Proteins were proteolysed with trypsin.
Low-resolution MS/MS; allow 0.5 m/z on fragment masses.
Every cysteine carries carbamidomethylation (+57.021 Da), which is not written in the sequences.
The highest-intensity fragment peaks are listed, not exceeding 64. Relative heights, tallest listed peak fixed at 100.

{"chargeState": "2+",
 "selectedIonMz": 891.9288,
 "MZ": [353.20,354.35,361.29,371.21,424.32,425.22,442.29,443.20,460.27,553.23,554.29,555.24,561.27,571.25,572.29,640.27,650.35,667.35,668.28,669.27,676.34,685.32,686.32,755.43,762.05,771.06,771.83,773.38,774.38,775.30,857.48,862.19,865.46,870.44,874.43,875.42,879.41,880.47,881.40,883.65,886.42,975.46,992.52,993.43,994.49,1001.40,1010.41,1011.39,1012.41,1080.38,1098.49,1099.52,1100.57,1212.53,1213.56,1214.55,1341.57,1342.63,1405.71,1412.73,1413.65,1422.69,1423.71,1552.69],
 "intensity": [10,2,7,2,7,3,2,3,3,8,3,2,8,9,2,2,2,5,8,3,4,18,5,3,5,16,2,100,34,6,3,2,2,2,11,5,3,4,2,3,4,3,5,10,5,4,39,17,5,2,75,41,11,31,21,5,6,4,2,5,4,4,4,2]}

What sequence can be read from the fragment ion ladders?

For precursor m/z 891.9288 and charge 2+: neutral mass 1781.843 Da.

y ladder (C-terminus first), start = water + proton (19.018):
y ion 361.29: +342.27 = a gap, perhaps R + W
y ion 460.27: +98.98 = V
y ion 561.27: +101.00 = T
y ion 676.34: +115.07 = D
y ion 773.38: +97.04 = P
y ion 886.42: +113.04 = L/I
y ion 1001.40: +114.98 = D
y ion 1098.49: +97.09 = P
y ion 1212.53: +114.04 = N
y ion 1341.57: +129.04 = E
y ion 1412.73: +71.16 = A
Intact peptide (MH+) less the final y ion: 370.12 = unidentified residues

b series read N-terminus first; origin at a proton (1.007):
b ion 371.21: +370.20 = unidentified residues
b ion 571.25: +200.04 = a gap, perhaps A + E, or L/I + S, or T + V
b ion 685.32: +114.07 = N
b ion 1010.41: +325.09 = unidentified residues
b ion 1422.69: +412.28 = unidentified residues
Subtracting water and the last b ion from MH+: 342.15 = a gap, perhaps R + W

Partial sequence: <370.20>AENPDLPDTV<342.27>. L = Leu or Ile.

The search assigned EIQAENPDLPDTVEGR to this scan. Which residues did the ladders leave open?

The gap of 370.20 is EIQ, calculated 370.185.
The gap of 342.27 is EGR, calculated 342.165.
The peptide's calculated mass is 1781.843 Da.

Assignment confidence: 99%
Assigned peaks:
| m/z | ion |
|---|---|
| 361.29 | y3 |
| 460.27 | y4 |
| 561.27 | y5 |
| 676.34 | y6 |
| 773.38 | y7 |
| 886.42 | y8 |
| 1001.40 | y9 |
| 1098.49 | y10 |
| 1212.53 | y11 |
| 1341.57 | y12 |
| 1412.73 | y13 |
| 771.06 | y14 2+ |
| 371.21 | b3 |
| 571.25 | b5 |
| 685.32 | b6 |
| 1010.41 | b9 |
| 1422.69 | b13 |
| 443.20 | y4-NH3 |
| 755.43 | y7-H2O |
| 353.20 | b3-H2O |
| 424.32 | b4-H2O |
| 553.23 | b5-H2O |
| 667.35 | b6-H2O |
| 668.28 | b6-NH3 |
| 879.41 | b8-H2O |
| 880.47 | b8-NH3 |
| 992.52 | b9-H2O |
| 993.43 | b9-NH3 |
| 1405.71 | b13-NH3 |
| 354.35 | b3-H2O iso1 |
| 572.29 | b5 iso1 |
| 669.27 | b6-NH3 iso1 |
| 686.32 | b6 iso1 |
| 774.38 | y7 iso1 |
| 881.40 | b8-NH3 iso1 |
| 994.49 | b9-NH3 iso1 |
| 1011.39 | b9 iso1 |
| 1099.52 | y10 iso1 |
| 1213.56 | y11 iso1 |
| 1342.63 | y12 iso1 |
| 1413.65 | y13 iso1 |
| 1423.71 | b13 iso1 |